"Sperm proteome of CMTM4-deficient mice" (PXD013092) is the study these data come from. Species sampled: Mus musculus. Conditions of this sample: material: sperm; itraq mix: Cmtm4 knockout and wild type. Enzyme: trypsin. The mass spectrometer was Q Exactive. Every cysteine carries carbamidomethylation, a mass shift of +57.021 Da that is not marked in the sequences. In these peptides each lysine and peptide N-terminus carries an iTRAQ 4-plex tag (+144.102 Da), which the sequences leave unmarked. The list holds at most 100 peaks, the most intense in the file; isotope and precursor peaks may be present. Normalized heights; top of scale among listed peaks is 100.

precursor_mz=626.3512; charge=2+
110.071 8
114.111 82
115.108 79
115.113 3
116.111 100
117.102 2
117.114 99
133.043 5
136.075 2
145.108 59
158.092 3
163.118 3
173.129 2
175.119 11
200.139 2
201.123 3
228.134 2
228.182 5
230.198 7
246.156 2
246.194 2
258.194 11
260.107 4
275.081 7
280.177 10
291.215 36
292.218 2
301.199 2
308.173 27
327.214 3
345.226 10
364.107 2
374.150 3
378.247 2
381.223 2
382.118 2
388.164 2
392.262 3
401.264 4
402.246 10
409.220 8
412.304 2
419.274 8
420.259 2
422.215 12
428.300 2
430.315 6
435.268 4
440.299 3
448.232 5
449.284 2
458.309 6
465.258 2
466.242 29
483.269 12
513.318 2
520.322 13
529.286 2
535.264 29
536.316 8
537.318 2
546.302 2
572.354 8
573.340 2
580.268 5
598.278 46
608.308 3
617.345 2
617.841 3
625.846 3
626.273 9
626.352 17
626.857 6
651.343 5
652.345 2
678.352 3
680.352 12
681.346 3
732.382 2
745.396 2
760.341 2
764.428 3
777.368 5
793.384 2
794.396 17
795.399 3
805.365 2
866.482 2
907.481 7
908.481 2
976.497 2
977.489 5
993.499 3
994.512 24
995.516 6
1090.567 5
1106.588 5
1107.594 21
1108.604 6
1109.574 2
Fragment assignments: 291.215 is y1 +K | 419.274 is y2 +Q | 520.322 is y3 +T | 680.352 is y4 +C | 794.396 is y5 +N | 907.481 is y6 +L | 994.512 is y7 +S | 258.194 is b1 +I | 345.226 is b2 +S | 458.309 is b3 +L | 572.354 is b4 +N | 732.382 is b5 +C | 401.264 is y2-H2O | 402.246 is y2-NH3 | 777.368 is y5-NH3 | 976.497 is y7-H2O | 977.489 is y7-NH3 | 327.214 is b2-H2O | 440.299 is b3-H2O | 230.198 is a1 | 430.315 is a3 | 617.345 is precursor-H2O 2+ | 617.841 is precursor-NH3 2+ | 626.352 is precursor 2+ | 388.164 is LNC internal | 133.043 is imm C(cam) | 145.108 is whole tag | 114.111 is reporter ion | 115.108 is reporter ion | 115.113 is reporter ion | 116.111 is reporter ion | 117.102 is reporter ion | 117.114 is reporter ion | 292.218 is y1 iso1 | 626.857 is precursor 2+ iso1 | 795.399 is y5 iso1 | 908.481 is y6 iso1 | 995.516 is y7 iso1
Rank 1: ISLNCTQK (firm, 99%)
Mods: only the fixed ones | Calculated monoisotopic mass: 1250.6896 Da | Mass error: -1.4 ppm | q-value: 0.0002 | Residues whose order the peaks leave open: none